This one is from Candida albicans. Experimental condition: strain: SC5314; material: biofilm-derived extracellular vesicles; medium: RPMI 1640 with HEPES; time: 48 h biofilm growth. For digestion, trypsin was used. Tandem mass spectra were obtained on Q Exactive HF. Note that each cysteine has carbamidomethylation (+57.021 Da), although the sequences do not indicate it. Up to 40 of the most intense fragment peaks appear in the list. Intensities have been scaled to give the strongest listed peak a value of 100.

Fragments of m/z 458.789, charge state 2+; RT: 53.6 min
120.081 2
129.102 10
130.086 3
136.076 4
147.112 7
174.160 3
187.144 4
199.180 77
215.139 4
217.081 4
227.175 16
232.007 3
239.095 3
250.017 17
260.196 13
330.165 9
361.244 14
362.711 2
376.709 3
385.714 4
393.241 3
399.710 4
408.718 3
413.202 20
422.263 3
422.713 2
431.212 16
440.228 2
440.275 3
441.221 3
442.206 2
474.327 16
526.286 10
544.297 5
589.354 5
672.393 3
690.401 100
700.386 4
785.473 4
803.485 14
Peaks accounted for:
147.112,y1 +K
260.196,y2 +I
361.244,y3 +T
474.327,y4 +I
589.354,y5 +D
690.401,y6 +T
803.485,y7 +I
227.175,b2 +LI
129.102,y1-H2O
130.086,y1-NH3
672.393,y6-H2O
785.473,y7-H2O
393.241,y7-H2O^2
199.180,a2
187.144,internal IT-CO
215.139,internal IT
217.081,internal TD
330.165,internal ITD
431.212,internal TDIT
Best match: LITDITIK
Est. probability: 0.99
Alternatives: -
PTMs: none
Chemical formula: C42H77N9O13
Bonds covered: 7 of 7
Taxon: Candida albicans
Precursor neutral mass: 915.563 Da
Stretches of unproven order: none